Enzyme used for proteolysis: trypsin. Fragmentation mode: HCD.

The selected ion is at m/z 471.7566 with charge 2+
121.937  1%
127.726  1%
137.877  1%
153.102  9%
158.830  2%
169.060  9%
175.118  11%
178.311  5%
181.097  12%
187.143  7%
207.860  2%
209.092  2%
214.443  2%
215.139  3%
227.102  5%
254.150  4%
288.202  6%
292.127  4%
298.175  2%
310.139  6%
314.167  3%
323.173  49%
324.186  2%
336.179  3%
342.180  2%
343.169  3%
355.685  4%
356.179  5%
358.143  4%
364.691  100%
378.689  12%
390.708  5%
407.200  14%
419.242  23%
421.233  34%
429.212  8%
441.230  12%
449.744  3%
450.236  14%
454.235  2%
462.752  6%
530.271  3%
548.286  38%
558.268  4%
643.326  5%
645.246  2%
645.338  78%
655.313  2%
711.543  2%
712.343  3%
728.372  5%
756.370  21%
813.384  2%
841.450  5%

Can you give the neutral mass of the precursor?
From (m/z − 1.00728) × 2 we get 941.499 Da.

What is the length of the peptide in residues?
The peptide is 8 residues long.

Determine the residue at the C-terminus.
Arginine, R.

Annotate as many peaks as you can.
* 175.12 = y1
* 288.20 = y2
* 419.24 = y3
* 548.29 = y4
* 645.34 = y5
* 323.17 = y5^2
* 728.37 = y6
* 364.69 = y6^2
* 841.45 = y7
* 421.23 = y7^2
* 215.14 = b2
* 298.18 = b3
* 655.31 = b6
* 530.27 = y4-H2O
* 314.17 = y5-H2O^2
* 355.69 = y6-H2O^2
* 356.18 = y6-NH3^2
* 187.14 = a2
* 462.75 = p-H2O^2
* 153.10 = int(T[Dehydrated]P-CO)
* 181.10 = int(T[Dehydrated]P)
* 209.09 = int(PE-H2O)
* 227.10 = int(PE)
* 292.13 = int(T[Dehydrated]PE-H2O)
* 310.14 = int(T[Dehydrated]PE)
* 358.14 = int(PEM)

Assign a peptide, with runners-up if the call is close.
TLT[Dehydrated]PEMIR (90%)